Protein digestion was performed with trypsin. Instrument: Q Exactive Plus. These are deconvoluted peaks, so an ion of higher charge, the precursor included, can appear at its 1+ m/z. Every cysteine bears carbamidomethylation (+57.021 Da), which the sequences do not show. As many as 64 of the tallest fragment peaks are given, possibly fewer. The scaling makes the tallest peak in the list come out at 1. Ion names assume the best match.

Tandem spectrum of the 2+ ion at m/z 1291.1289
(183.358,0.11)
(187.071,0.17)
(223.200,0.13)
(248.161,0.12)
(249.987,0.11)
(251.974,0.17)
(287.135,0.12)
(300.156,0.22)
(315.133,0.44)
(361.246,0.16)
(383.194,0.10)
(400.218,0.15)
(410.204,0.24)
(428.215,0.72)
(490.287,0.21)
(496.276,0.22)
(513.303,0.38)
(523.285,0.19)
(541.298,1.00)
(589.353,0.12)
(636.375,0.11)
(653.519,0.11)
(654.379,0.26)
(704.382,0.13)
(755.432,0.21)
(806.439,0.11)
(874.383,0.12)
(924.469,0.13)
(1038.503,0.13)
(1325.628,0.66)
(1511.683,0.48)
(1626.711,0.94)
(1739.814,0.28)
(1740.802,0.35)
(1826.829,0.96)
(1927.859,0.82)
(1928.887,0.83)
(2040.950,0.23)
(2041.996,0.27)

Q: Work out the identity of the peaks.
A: int GE 187.071 | y2+ 248.161 | a4+ 287.135 | int GEI 300.156 | b4+ 315.133 | y3+ 361.246 | a5+ 400.218 | b5-H2O+ 410.204 | b5+ 428.215 | y4+ 490.287 | a6+ 513.303 | b6-H2O+ 523.285 | b6+ 541.298 | y5+ 589.353 | b7-H2O+ 636.375 | b7+ 654.379 | y6+ 704.382 | b8+ 755.432 | y8+ 924.469 | y9+ 1038.503 | y12+ 1325.628 | y14+ 1511.683 | y15+ 1626.711 | y16+ 1739.814 | y17+ 1826.829 | y18+ 1927.859 | y19+ 2040.950

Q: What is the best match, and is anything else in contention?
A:
- GAGEILLTSIDADGTENGYDVELTK | 0.99

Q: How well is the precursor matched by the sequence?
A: m/z (calc) = 1291.1294; error = -0.4 ppm.

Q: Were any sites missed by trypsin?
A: Count: 0.